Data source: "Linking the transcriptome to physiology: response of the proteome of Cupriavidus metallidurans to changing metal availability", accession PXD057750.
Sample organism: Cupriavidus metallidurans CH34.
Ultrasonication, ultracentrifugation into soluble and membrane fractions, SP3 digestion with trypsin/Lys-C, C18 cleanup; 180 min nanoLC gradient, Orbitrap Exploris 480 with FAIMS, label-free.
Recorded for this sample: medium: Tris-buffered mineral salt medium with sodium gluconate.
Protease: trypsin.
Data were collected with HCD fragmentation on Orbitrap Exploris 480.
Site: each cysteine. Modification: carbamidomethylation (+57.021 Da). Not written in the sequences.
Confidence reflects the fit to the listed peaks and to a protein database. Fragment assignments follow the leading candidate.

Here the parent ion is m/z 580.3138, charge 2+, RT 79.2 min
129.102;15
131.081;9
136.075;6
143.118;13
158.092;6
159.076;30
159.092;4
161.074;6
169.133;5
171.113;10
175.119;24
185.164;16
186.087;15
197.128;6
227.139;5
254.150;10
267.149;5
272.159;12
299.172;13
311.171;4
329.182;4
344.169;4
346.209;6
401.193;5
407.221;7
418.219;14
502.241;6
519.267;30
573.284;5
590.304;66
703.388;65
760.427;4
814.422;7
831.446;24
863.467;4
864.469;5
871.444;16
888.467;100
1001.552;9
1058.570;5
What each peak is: 175.119 [y1], 418.219 [y3], 519.267 [y4], 590.304 [y5], 703.388 [y6], 831.446 [y7], 888.467 [y8], 1001.552 [y9], 1058.570 [y10], 159.076 [b2], 272.159 [b3], 329.182 [b4], 158.092 [y1-NH3], 344.169 [y2-NH3], 401.193 [y3-NH3], 502.241 [y4-NH3], 814.422 [y7-NH3], 407.221 [y7-H2O^2], 871.444 [y8-NH3], 254.150 [b3-H2O], 311.171 [b4-H2O], 131.081 [a2], 143.118 [int(GL-CO)], 171.113 [int(GL)], 186.087 [int(GQ)], 299.172 [int(LGQ)], 159.092 [Imm-W]
Shortlist:
  TGLGQLATGWR (99%)
Mods: none | Monoisotopic mass: 1158.6146 Da | Precursor error: -1.3 ppm | Share of listed intensity explained: 85% | Bond coverage: 9 of 10 | Protein's organism: Cupriavidus metallidurans